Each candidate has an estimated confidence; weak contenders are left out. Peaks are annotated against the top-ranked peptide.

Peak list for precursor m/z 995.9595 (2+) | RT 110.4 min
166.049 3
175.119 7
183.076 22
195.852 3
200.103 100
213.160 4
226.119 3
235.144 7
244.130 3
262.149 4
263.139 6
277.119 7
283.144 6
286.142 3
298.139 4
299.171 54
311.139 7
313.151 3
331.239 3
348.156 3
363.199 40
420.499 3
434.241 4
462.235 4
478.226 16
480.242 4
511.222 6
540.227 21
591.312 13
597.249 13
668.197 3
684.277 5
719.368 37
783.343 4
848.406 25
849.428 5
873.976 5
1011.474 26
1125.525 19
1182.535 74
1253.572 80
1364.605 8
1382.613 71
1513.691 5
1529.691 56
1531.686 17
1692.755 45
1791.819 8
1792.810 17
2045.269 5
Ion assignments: {"y1": 175.119, "y2": 262.149, "y3": 363.199, "y4": 478.226, "y5": 591.312, "y7": 719.368, "y8": 848.406, "y9": 1011.474, "y10": 1125.525, "y11": 1182.535, "y12": 1253.572, "y13": 1382.613, "y14": 1529.691, "y15": 1692.755, "y16": 1791.819, "b2": 200.103, "b3": 299.171, "b4": 462.235, "b14": 1513.691, "y13-H2O": 1364.605, "b2-NH3": 183.076, "a4": 434.241, "int(VY-CO)": 235.144, "int(VY)": 263.139, "int(FE)": 277.119, "int(YF-CO)": 283.144, "int(YF)": 311.139, "int(FEA)": 348.156, "int(YFEA)": 511.222}
Interpretation: AQVYFEAGNYEGALDTSR
Confidence in the match: high, 99%
Chemical formula: C87H127N23O31
Theoretical neutral mass: 1989.9068 Da
Protein match: TPR-domain containing protein (Bd0847, Q6MPK5)
Protein positions: 73-90
Taxon: Bdellovibrio bacteriovorus
Measured neutral mass: 1989.904 Da
Order not shown by the fragments: A1-Q2, G12-A13

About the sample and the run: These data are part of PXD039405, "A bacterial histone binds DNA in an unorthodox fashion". Experimental condition: organism: Bdellovibrio bacteriovorus; material: cells; extract: whole cell extract; method: Q Exactive, HCD, 120 min gradient. Proteolysis was carried out with trypsin. Fragmentation by HCD.